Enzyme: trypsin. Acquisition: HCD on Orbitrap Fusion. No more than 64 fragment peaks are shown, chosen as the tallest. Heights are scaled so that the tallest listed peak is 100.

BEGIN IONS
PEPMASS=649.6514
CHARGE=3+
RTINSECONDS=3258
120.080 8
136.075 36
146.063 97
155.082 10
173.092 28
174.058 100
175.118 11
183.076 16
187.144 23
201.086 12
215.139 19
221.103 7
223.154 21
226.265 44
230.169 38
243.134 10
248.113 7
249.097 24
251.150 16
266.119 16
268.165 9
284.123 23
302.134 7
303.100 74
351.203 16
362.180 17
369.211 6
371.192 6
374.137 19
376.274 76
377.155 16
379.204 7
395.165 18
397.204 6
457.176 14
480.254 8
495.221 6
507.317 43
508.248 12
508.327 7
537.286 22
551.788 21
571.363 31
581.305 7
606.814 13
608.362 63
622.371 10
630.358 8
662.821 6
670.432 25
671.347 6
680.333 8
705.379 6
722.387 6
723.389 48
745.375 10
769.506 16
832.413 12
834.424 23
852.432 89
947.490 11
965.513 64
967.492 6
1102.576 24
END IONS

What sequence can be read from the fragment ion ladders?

Precursor m/z = 649.6514, charge = 3+, neutral mass = 1945.932 Da.

We read the y series from the C-terminus, starting from water plus a proton (19.018):
y1 376.274: +357.256 = K(+229.16)
y2 507.317: +131.043 = M
y3 608.362: +101.045 = T
y4 723.389: +115.027 = D
y5 852.432: +129.043 = E
y6 965.513: +113.081 = L/I
y7 1102.576: +137.063 = H
Whole peptide (MH+) minus the last y ion: 844.36 = an unresolved gap

b ladder, read from the N-terminal end, beginning with a proton (1.007):
b1 174.058: +173.051 = M with the terminal +42.01
b2 303.100: +129.042 = E
b3 374.137: +71.037 = A

Across the two ladders, b 374.137 to the complement of y 1102.576: 471.23 = an unresolved gap

From these steps alone: (ac)-MEA(471.23 Da)HLEDTMK(tmt). Mass does not tell L from I, so L stands for either.

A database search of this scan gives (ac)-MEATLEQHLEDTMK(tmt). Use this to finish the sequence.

471.23 Da is TLEQ, whose residues add up to 471.233.
Its calculated mass is 1945.933 Da, and the precursor gives 1945.932.

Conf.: 0.99
Fragment matches: 174.058 b1; 146.063 a1; 852.432 y5; 376.274 y1; 303.100 b2; 965.513 y6; 608.362 y3; 723.389 y4; 507.317 y2; 230.169 whole tag; 173.092 AT internal; 1102.576 y7; 834.424 y5-H2O; 284.123 EAT-H2O internal; 187.144 TL-CO internal; 223.154 HL-CO internal; 551.788 y7++; 215.139 TL internal; 374.137 b3; 395.165 EQH internal; 251.150 HL internal; 183.076 EA-H2O internal; 377.155 EQH-H2O internal; 457.176 b4-H2O; 606.814 y8-H2O++; 508.248 LEQH internal; 201.086 EA internal; 155.082 AT-H2O internal; 243.134 LE internal; 302.134 EAT internal; 705.379 y4-H2O; 371.192 LEQ internal; 495.221 HLED internal